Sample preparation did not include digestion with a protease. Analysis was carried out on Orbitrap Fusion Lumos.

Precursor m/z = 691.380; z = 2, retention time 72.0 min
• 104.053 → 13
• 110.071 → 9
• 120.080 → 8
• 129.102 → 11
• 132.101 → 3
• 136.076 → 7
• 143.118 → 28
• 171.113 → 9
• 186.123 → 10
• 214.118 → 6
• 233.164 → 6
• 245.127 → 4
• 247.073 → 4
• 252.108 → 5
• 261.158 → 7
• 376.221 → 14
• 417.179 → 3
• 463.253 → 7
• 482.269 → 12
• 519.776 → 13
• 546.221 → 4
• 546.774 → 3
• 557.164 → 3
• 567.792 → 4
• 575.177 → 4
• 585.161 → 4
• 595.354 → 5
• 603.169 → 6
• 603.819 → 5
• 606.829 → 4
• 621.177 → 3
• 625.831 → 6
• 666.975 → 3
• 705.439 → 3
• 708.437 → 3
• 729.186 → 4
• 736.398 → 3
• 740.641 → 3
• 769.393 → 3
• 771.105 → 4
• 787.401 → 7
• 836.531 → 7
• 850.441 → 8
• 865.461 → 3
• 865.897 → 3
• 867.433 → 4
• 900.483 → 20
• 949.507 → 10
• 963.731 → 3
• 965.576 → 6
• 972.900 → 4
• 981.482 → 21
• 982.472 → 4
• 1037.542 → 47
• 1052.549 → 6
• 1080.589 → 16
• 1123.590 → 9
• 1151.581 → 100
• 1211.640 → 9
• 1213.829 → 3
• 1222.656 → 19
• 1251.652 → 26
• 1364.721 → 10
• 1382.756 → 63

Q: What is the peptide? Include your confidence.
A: GLMDEKLLHNVL, probability 99%

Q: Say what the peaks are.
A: imm M at 104.05; imm H at 110.07; y1 at 132.10; a2 at 143.12; b2 at 171.11; int. NV-CO at 186.12; int. NV at 214.12; int. MD at 247.07; int. HN at 252.11; b4 at 417.18; y4 at 482.27; b5 at 546.22; y5 at 595.35; b11 2+ at 625.83; y6 at 708.44; b7-H2O at 769.39; b7 at 787.40; y7 at 836.53; b8 at 900.48; y8 at 965.58; b9 at 1037.54; a10 at 1123.59; b10 at 1151.58; y10 at 1211.64